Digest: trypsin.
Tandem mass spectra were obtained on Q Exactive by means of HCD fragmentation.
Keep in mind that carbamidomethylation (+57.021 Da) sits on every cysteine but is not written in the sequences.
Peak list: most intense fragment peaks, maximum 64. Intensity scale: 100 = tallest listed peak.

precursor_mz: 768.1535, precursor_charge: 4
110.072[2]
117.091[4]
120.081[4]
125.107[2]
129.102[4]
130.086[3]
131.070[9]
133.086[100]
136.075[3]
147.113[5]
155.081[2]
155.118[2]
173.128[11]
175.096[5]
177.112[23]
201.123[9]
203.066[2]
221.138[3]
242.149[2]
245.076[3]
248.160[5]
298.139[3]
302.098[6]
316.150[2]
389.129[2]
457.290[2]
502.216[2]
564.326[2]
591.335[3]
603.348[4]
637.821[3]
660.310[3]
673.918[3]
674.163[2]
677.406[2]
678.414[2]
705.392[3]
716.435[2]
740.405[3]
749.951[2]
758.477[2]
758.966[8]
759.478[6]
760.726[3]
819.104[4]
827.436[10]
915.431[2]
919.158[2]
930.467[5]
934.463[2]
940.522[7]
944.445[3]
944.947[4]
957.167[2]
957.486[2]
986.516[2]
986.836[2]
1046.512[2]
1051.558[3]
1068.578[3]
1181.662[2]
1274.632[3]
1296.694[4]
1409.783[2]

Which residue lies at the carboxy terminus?
Residue: lysine (K).

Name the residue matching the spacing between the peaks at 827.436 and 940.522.
The gap equals 113.086 and corresponds to leucine or isoleucine (L/I), which has a residue mass of 113.084.

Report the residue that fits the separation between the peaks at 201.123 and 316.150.
It works out to 115.027, which fits aspartate (D) (residue mass 115.027).

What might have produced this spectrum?
1. LSDEGLPSRGFDVSSILDLQLSHNQLTK, probability 99%

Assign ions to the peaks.
a(2): 173.13
y(7): 827.44
b(2): 201.12
y(8): 940.52
internal-DEG: 302.10
y(2): 248.16
y(1): 147.11
imm. F: 120.08
y(1)-H2O: 129.10
y(11): 1296.69
y(22)³⁺: 819.10
y(5): 603.35
b(3)-H2O: 298.14
y(9)-NH3: 1051.56
y(9): 1068.58
y(1)-NH3: 130.09
internal-PSRGFD: 660.31
y(6): 740.41
y(12)²⁺: 705.39
y(10)²⁺: 591.34
y(12): 1409.78
b(3): 316.15
imm. H: 110.07
y(26)³⁺: 957.17
b(5): 502.22
y(10): 1181.66
internal-SDEG: 389.13

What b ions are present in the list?
b2, b3 and b5.

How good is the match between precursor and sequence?
The error is +2.3 ppm relative to the theoretical m/z of 768.1517.